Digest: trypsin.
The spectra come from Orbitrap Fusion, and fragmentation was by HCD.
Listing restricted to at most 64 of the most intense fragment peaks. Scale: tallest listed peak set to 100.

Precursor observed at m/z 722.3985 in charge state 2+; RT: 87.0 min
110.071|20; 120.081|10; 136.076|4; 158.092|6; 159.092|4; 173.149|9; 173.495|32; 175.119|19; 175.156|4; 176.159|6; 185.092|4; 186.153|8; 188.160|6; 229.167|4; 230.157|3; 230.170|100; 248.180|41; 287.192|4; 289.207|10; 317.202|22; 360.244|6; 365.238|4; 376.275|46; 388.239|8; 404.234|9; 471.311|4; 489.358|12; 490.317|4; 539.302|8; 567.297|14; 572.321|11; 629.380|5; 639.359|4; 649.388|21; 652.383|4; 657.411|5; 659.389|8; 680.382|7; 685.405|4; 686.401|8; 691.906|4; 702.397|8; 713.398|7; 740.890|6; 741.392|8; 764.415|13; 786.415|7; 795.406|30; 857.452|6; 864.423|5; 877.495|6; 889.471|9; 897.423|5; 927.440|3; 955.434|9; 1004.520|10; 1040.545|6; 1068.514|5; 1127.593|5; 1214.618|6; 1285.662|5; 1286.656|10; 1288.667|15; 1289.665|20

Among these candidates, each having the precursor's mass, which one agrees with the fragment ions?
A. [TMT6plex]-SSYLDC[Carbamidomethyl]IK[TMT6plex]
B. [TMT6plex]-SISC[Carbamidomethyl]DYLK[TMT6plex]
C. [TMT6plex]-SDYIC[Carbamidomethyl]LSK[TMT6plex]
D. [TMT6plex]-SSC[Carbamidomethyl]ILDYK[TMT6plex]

A. Matched b and y ions by option: 13 for A, 6 for B, 4 for C and 6 for D.

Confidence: 0.99
Peak annotations: 230.170 whole tag, 376.275 y(1), 795.406 b(5), 317.202 b(1), 649.388 y(3), 567.297 b(3), 764.415 y(4), 489.358 y(2), 289.207 a(1), 955.434 b(6), 404.234 b(2), 539.302 a(3), 680.382 b(4), 713.398 prec-H2O^2, 877.495 y(5), 1127.593 y(7), 1068.514 b(7), 136.076 imm Y, 652.383 a(4), 927.440 a(6)